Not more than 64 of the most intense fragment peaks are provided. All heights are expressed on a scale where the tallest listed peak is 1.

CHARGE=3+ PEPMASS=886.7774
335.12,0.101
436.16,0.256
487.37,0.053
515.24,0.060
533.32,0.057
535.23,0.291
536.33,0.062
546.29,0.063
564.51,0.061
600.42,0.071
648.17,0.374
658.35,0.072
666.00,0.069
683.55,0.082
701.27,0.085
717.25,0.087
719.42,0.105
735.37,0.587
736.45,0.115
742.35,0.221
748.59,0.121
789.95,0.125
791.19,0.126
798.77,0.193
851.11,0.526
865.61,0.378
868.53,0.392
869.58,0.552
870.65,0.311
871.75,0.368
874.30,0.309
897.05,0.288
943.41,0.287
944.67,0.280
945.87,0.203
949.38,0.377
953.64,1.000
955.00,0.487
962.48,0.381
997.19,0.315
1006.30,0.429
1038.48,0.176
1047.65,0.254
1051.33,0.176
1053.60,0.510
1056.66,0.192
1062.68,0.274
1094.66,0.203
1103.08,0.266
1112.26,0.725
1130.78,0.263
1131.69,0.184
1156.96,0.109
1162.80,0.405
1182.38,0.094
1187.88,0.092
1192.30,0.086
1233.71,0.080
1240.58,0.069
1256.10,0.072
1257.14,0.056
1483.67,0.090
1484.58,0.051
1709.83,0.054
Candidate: GSGM(ox)IAGESSLAYNEIITISLVTC(cam)R
Probability correct: 0.99
Other contenders: none in contention
PTMs: oxidation on M4 and carbamidomethylation on C24; Elemental formula: C112H188N30O40S2; Monoisotopic mass: 2657.3041 Da; Precursor mass error: +2.4 ppm; Matched intensity: 55%; Protein match: Acetyl-CoA carboxylase 1 (ACACA, Q13085); Protein positions: 1799-1823; Organism: Homo sapiens; Observed mass: 2657.310 Da
Marked peaks:
* 335.12 = y2+
* 436.16 = y3+
* 535.23 = y4+
* 648.17 = y5+
* 735.37 = y6+
* 949.38 = y8+
* 791.19 = y13++
* 533.32 = b6+
* 719.42 = b8+
* 1240.58 = b13+
* 1483.67 = b15+
* 742.35 = b15++
* 798.77 = b16++
* 1709.83 = b17+
* 962.48 = b19++
* 1112.26 = b22++
* 1162.80 = b23++
* 717.25 = y6-H2O+
* 515.24 = b6-H2O+
* 789.95 = b16-H2O++
* 897.05 = b18-H2O++
* 953.64 = b19-H2O++
* 997.19 = b20-H2O++
* 1053.60 = b21-H2O++
* 1103.08 = b22-H2O++
* 1233.71 = b24-H2O++
* 1006.30 = b11+ or b20++
* 1062.68 = b21++ or y9+
* 536.33 = y4+ 13C
* 736.45 = y6+ 13C
* 1484.58 = b15+ 13C

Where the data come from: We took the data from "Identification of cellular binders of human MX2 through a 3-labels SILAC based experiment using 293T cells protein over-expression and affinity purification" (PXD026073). Organism(s): Homo sapiens. The sample: strain: 293T; material: cell lysate; extract: streptavidin affinity purification. The digestion used trypsin. The mass spectrometer was LTQ Orbitrap Velos. Fragment masses are of low resolution, good to about 0.5 m/z.